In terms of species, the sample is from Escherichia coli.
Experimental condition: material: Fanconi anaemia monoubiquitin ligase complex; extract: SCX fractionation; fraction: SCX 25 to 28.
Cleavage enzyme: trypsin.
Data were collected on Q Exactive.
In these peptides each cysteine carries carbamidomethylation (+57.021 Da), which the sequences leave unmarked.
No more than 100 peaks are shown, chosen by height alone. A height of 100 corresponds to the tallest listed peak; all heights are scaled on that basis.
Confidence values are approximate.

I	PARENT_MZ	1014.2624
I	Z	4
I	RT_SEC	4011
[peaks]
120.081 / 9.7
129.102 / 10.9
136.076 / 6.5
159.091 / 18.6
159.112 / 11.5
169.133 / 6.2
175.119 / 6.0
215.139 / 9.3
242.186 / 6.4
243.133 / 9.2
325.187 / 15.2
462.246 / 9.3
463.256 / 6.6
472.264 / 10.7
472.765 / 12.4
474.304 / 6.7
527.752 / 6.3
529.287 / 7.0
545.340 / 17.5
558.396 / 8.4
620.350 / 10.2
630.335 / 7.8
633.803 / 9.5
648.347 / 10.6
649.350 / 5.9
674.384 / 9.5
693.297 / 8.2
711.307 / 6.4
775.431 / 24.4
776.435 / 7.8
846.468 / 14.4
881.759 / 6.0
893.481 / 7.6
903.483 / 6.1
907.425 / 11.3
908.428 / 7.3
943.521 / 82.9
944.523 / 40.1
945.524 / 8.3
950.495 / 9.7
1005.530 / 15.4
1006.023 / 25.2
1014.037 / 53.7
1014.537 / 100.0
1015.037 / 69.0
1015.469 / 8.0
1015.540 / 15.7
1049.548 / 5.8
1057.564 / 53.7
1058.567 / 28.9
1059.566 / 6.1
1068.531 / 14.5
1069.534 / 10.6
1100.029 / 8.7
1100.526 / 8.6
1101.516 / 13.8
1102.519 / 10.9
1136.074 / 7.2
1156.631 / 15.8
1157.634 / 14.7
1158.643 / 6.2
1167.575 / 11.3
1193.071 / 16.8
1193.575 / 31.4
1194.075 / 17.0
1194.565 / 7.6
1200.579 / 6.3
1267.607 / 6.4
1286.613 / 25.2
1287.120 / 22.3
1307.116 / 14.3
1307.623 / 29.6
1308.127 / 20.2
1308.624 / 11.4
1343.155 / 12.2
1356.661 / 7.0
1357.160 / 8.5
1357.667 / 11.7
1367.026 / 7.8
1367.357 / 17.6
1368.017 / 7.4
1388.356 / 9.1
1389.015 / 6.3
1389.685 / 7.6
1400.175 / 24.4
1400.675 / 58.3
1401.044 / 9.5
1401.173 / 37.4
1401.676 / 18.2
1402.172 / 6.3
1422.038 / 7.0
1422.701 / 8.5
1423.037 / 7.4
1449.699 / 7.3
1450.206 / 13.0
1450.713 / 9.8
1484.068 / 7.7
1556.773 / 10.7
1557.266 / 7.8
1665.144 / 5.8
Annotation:
m/z 175.119: y1
m/z 474.304: y4
m/z 545.340: y5
m/z 674.384: y6
m/z 775.431: y7
m/z 846.468: y8
m/z 943.521: y9
m/z 472.264: y9 2+
m/z 1057.564: y10
m/z 529.287: y10 2+
m/z 1156.631: y11
m/z 648.347: b6
m/z 1267.607: b11
m/z 1193.071: b21 2+
m/z 1400.175: b24 2+
m/z 1449.699: b25 2+
m/z 463.256: y9-H2O 2+
m/z 630.335: b6-H2O
m/z 159.112: a2
m/z 620.350: a6
m/z 325.187: int(PVQ)
m/z 462.246: int(PVQH)
m/z 120.081: immonium F
m/z 136.076: immonium Y
m/z 159.091: immonium W
m/z 472.765: y9 2+ 13C
m/z 649.350: b6 13C
m/z 776.435: y7 13C
m/z 944.523: y9 13C
m/z 945.524: y9 13C2
m/z 1058.567: y10 13C
m/z 1059.566: y10 13C2
m/z 1157.634: y11 13C
m/z 1158.643: y11 13C2
m/z 1193.575: b21 2+ 13C
m/z 1194.075: b21 2+ 13C2
m/z 1400.675: b24 2+ 13C
m/z 1401.173: b24 2+ 13C2
m/z 1401.676: b24 2+ 13C3
m/z 1450.206: b25 2+ 13C
m/z 1450.713: b25 2+ 13C2
Possible identities:
  SVPVQHPMYIDGQFVTWRGDAWIDVVNPATEAVISR, probability 0.90
Modified residues: none
Molecular formula: C184H277N49O53S
Monoisotopic mass: 4053.0207 Da
Precursor error: -0.1 ppm
Matched intensity: 47%
Bond coverage: 13 of 35
Neutral mass: 4053.020 Da
Stretches of unproven order: S1-H6, P7-D11, G12-A21, W22-D24, V33-S35